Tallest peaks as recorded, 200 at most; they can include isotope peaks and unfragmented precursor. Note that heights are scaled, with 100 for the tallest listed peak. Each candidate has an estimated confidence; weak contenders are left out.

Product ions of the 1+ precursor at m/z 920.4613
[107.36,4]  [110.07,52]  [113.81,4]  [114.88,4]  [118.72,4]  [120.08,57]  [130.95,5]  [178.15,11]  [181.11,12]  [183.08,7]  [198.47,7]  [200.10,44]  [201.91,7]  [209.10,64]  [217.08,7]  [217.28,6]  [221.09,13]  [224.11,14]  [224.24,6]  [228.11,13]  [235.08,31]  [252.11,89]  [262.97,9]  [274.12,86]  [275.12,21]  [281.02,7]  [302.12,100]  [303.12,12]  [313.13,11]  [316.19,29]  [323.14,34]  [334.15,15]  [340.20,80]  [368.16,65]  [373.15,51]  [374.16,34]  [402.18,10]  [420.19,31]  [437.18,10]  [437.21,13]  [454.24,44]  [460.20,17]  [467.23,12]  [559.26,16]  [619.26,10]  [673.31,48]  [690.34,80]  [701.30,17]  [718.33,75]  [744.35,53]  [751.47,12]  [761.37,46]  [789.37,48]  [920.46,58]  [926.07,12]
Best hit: YGFVNHAL [99%]
Bonds covered: 6 of 7; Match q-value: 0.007; Stretches of unproven order: Y1-G2
Identified fragments:
110.07 → imm(H)
120.08 → imm(F)
221.09 → b2
323.14 → internal NHA
340.20 → y3
368.16 → b3
437.21 → y4-NH3
454.24 → y4
467.23 → b4
690.34 → a6
701.30 → b6-NH3
718.33 → b6
761.37 → a7
789.37 → b7
920.46 → p

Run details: Source organism: Homo sapiens. Conditions of this sample: strain: CD4.221 HLA-C*03:03 transfectant; material: B cell line cells; treatment: HIV-1 NL4-3 infection; extract: HLA class I-bound peptides (W6/32 immunoprecipitation). No protease was used to prepare these peptides. Instrument | Orbitrap Fusion Lumos.